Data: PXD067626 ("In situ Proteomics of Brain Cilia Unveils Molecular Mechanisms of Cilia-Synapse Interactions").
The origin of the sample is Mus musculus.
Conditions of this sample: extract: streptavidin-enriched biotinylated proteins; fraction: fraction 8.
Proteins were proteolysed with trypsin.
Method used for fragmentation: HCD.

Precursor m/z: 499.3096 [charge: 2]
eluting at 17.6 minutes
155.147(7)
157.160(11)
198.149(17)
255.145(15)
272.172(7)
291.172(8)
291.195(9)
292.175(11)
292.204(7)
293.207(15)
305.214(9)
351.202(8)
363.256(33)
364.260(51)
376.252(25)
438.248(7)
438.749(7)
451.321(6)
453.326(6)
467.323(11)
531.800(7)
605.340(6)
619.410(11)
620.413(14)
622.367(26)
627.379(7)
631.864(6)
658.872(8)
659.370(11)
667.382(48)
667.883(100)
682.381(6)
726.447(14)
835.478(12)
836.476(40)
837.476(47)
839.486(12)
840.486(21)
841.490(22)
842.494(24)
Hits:
#1 (tmtpro)-APPGVPR	probable, 85%
PTMs: a TMTpro tag on the N-terminus; Formula: C39[13C]7H77N11[15N]2O11; Calculated mass: 996.6041 Da; Precursor error: +0.5 ppm; Explained intensity: 15%; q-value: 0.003; Source protein: Isoform 3 of Dynamin-1 (Dnm1, P39053-3); Protein positions: 839-845; Organism: Mus musculus; Precursor neutral mass: 996.605 Da; Stretches of unproven order: P2-G4, P6-R7
Ion assignments:
272.17	y2 +PR
622.37	y6
376.25	b1 +(tmtpro)-A
627.38	b4 +PPG
726.45	b5 +V
255.15	y2-NH3
605.34	y6-NH3
305.21	cleaved tag